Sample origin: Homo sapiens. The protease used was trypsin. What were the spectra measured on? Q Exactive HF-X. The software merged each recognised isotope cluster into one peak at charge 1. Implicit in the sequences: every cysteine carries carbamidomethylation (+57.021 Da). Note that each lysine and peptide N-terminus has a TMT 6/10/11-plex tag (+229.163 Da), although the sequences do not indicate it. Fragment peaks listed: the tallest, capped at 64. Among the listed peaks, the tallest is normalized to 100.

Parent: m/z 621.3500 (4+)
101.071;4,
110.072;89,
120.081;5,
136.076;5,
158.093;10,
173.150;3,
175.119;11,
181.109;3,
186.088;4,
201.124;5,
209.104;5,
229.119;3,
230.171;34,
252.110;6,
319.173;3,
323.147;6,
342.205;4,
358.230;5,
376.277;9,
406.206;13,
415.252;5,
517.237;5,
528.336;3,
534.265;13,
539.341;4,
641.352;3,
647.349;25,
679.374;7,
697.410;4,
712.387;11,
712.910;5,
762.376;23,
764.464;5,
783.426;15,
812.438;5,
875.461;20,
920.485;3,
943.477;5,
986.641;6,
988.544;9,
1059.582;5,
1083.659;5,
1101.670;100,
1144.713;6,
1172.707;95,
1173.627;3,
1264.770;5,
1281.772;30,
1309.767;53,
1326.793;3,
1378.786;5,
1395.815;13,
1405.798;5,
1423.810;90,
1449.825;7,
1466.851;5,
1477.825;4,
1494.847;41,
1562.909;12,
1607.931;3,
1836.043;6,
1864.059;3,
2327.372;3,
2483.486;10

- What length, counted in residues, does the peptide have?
  The peptide is 19 residues long.

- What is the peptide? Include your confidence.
  QGLTKDAHNALLDIQSSGR
Match confidence: 0.99
Competing matches: none found

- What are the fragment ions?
  1101.670 [b6] | 1172.707 [b7] | 1423.810 [b9] | 110.072 [immonium H] | 1309.767 [b8] | 1494.847 [b10] | 230.171 [cleaved tag] | 1281.772 [a8] | 647.349 [y6] | 762.376 [y7] | 875.461 [y8] | 406.206 [y4] | 534.265 [y5] | 1395.815 [a9] | 175.119 [y1] | 158.093 [y1-NH3] | 988.544 [y9] | 1836.043 [b13] | 1144.713 [a7] | 323.147 [int(AHN)] | 252.110 [int(HN)] | 986.641 [b5] | 1405.798 [b9-H2O] | 415.252 [b2] | 517.237 [y5-NH3] | 209.104 [int(AH)] | 1083.659 [b6-H2O] | 201.124 [int(LD-CO)] | 1059.582 [y10] | 1466.851 [a10] | 358.230 [b1] | 186.088 [int(NA)] | 1477.825 [b10-NH3] | 101.071 [immonium Q] | 342.205 [int(LLD)] | 319.173 [y3] | 229.119 [int(LD)] | 528.336 [b3] | 1607.931 [b11] | 1173.627 [y11] | 181.109 [int(AH-CO)]

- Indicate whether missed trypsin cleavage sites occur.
  Cleavage did not occur after K5; the total is 1.

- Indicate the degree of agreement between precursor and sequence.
  Taking 621.3499 as the calculated m/z, the error equals +0.1 ppm.

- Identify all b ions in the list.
  b1, b2, b3, b5, b6, b7, b8, b9, b10, b11 and b13.

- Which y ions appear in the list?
  y1, y3, y4, y5, y6, y7, y8, y9, y10 and y11.